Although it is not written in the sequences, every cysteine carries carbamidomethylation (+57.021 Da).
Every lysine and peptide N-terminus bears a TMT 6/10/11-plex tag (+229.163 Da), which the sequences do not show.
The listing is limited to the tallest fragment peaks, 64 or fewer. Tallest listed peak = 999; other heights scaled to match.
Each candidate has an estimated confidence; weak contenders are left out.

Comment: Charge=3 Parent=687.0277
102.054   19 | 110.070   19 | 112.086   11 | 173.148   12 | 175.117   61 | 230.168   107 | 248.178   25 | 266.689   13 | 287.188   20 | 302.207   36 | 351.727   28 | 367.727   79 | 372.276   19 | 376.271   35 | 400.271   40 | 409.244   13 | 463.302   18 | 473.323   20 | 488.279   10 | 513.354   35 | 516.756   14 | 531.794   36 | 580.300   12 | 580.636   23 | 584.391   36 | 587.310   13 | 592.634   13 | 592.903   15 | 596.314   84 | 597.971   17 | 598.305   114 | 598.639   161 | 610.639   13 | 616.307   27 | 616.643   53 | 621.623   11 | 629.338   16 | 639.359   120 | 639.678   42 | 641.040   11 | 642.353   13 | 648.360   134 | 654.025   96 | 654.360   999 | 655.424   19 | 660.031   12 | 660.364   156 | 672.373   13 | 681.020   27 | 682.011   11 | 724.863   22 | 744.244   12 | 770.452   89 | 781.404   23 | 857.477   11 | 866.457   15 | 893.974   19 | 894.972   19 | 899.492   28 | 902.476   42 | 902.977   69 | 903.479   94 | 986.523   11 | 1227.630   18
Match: GILAADESTGT[+79.9663]MAKR
ID confidence: 0.85
Alternative assignments: GILAADEST[+79.9663]GTMAKR, probability 0.15
Mods: phosphorylation on T11 | Molecular formula: C78[13C]8H150N21[15N]2O30PS | Protein match: Fructose-bisphosphate aldolase B (aldob, Q8JH71) | Protein positions: 29-43 | Organism: Danio rerio | Measured neutral mass: 2058.061 Da
Assignments (top candidate):
102.054   19 immonium E | 110.070   19 n/a | 112.086   11 immonium R-NH3 | 173.148   12 n/a | 175.117   61 y1 | 230.168   107 whole tag | 248.178   25 n/a | 266.689   13 y2++ | 287.188   20 b1 | 302.207   36 y3++ | 351.727   28 n/a | 367.727   79 y4++ | 372.276   19 a2 | 376.271   35 n/a | 400.271   40 b2 | 409.244   13 y5-H3PO4++ | 463.302   18 n/a | 473.323   20 n/a | 488.279   10 y7-H3PO4++ | 513.354   35 b3 | 516.756   14 n/a | 531.794   36 y8-H3PO4++ | 580.300   12 n/a | 580.636   23 n/a | 584.391   36 b4 | 587.310   13 n/a | 592.634   13 n/a | 592.903   15 n/a | 596.314   84 y9-H3PO4++ | 597.971   17 n/a | 598.305   114 n/a | 598.639   161 n/a | 610.639   13 n/a | 616.307   27 n/a | 616.643   53 n/a | 621.623   11 n/a | 629.338   16 n/a | 639.359   120 n/a | 639.678   42 n/a | 641.040   11 n/a | 642.353   13 n/a | 648.360   134 n/a | 654.025   96 n/a | 654.360   999 precursor-H3PO4+++ | 655.424   19 b5 | 660.031   12 n/a | 660.364   156 n/a | 672.373   13 n/a | 681.020   27 precursor-H2O+++ | 682.011   11 n/a | 724.863   22 y12-H3PO4++ | 744.244   12 n/a | 770.452   89 b6 | 781.404   23 y13-H3PO4++ | 857.477   11 n/a | 866.457   15 n/a | 893.974   19 b14-H3PO4++ | 894.972   19 n/a | 899.492   28 b7 | 902.476   42 n/a | 902.977   69 n/a | 903.479   94 n/a | 986.523   11 b8 | 1227.630   18 b11-H3PO4

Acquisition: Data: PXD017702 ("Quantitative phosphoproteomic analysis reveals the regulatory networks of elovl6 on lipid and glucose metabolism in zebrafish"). This one is from Danio rerio. Experimental condition: material: liver; extract: IMAC phosphopeptide enrichment; tmt mix: wild type and elovl6 knockout livers. Enzyme: trypsin. Spectra were acquired by HCD fragmentation; the instrument was Q Exactive Plus.